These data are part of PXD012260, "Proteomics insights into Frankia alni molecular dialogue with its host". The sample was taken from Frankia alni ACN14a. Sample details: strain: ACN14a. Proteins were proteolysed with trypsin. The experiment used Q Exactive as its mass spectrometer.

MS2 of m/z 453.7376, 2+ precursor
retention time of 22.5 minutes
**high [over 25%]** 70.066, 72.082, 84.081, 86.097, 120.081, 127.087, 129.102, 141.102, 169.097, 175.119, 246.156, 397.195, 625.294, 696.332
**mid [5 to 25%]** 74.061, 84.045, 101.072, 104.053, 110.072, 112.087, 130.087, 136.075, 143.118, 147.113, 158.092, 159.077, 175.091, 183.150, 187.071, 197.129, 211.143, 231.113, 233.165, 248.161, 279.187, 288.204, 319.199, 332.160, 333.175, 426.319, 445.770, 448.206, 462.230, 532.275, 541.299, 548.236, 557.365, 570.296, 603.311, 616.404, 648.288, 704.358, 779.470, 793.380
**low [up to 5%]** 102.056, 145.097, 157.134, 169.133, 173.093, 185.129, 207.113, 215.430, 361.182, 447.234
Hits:
1) IPAYTDAR (prob. 99%)
Monoisotopic mass: 905.4607 Da; Matched intensity: 57%; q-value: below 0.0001; Taxon: Frankia alni; Order not fixed by the main ion series: none
What each peak is:
- immonium P, 70.066
- immonium L/I, 86.097
- y2, 246.156
- y7²⁺, 397.195
- int PA, 169.097
- y5, 625.294
- y6, 696.332
- int PA-CO, 141.102
- y1, 175.119
- y4, 462.230
- a2, 183.150
- immonium Y, 136.075
- int PAYTD, 548.236
- y7, 793.380
- b2, 211.143
- int DA-CO, 159.077
- int DA, 187.071
- y1-NH3, 158.092
- int PAY, 332.160
- immonium T, 74.061
- immonium R-NH3, 112.087
- y3, 361.182